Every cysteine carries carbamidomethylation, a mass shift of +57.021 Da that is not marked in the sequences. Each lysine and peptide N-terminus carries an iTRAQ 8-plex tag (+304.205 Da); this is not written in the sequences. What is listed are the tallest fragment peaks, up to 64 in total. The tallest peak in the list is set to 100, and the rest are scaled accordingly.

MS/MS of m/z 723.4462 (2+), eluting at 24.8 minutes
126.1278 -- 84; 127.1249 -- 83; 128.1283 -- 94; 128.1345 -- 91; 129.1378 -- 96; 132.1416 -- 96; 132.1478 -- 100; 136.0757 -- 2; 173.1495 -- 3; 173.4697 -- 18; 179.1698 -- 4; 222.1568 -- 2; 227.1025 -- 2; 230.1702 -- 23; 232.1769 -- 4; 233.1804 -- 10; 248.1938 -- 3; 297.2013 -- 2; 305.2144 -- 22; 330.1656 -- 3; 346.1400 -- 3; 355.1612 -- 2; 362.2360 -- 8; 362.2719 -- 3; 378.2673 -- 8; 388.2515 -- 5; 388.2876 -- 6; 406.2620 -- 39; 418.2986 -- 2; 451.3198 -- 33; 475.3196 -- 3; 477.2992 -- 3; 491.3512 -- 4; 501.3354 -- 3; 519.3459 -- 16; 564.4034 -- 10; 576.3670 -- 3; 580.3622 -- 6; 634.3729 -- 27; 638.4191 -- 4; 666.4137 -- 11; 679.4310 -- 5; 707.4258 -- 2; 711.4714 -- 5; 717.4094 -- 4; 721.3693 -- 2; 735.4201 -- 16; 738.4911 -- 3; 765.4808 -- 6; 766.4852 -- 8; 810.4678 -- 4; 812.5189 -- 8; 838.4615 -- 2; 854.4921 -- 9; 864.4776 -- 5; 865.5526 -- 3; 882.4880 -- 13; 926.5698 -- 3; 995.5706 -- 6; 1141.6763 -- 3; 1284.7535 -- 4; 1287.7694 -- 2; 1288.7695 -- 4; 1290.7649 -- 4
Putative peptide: TLDTFIK (almost certain)
Modified residues: only the fixed ones
Calculated monoisotopic mass: 1444.8751 Da
Explained intensity: 22%
Species: Saccharomyces cerevisiae
Neutral mass: 1444.878 Da
Order not fixed by the main ion series: none
Peaks accounted for: {"y1": 451.32, "y2": 564.40, "y3": 711.47, "y4": 812.52, "b1": 406.26, "b2": 519.35, "b3": 634.37, "b4": 735.42, "b5": 882.49, "b6": 995.57, "b2-H2O": 501.34, "b4-H2O": 717.41, "b5-H2O": 864.48, "a1": 378.27, "a2": 491.35, "a4": 707.43, "a5": 854.49, "whole tag": 305.21}

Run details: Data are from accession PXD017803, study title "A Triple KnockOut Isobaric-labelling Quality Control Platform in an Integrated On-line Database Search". The origin of the sample is Saccharomyces cerevisiae. enzyme=trypsin. Fragmentation by HCD.